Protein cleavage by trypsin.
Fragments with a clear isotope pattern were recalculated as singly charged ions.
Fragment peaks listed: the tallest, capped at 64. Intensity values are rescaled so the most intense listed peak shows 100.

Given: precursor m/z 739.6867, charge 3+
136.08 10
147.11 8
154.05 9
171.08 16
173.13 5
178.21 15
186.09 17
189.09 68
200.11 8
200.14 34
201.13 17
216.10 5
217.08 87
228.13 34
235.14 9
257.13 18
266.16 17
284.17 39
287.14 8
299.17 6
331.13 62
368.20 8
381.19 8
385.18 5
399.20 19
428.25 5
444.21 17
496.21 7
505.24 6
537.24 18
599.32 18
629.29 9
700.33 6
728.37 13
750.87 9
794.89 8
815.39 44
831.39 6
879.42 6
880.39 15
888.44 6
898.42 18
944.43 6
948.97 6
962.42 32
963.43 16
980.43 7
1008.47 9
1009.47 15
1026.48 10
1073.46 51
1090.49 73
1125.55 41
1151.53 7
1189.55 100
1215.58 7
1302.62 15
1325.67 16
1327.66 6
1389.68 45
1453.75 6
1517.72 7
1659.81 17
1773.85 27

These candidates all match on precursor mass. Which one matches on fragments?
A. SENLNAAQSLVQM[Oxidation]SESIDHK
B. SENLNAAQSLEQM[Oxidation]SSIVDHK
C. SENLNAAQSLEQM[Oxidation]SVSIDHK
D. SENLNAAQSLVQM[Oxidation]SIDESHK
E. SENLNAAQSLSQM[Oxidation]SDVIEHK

(A)
Matching b and y ions: 21 for A, 16 for B, 17 for C, 18 for D and 14 for E.

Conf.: confident, 99%
Fragment matches:
147.11 y1
173.13 internal-SL-CO
186.09 internal-NA
189.09 a2
200.11 y3++
200.14 internal-NL-CO
201.13 internal-SL
217.08 b2
228.13 internal-NL
257.13 internal-NAA
266.16 y2-H2O
284.17 y2
287.14 internal-AQS
299.17 internal-LNA
331.13 b3
381.19 y3-H2O
385.18 internal-NAAQ
399.20 y3
428.25 internal-QSLV
444.21 b4
537.24 y9-NH3++
599.32 y5
629.29 b6
700.33 b7
728.37 y6
750.87 y13-NH3++
794.89 y14++
815.39 y7
944.43 y8-H2O
962.42 y8
1026.48 y9-CH4SO
1073.46 y9-NH3
1090.49 y9
1125.55 y10-CH4SO
1189.55 y10
1302.62 y11
1325.67 y12-CH4SO
1389.68 y12
1517.72 y13
1659.81 y15
1773.85 y16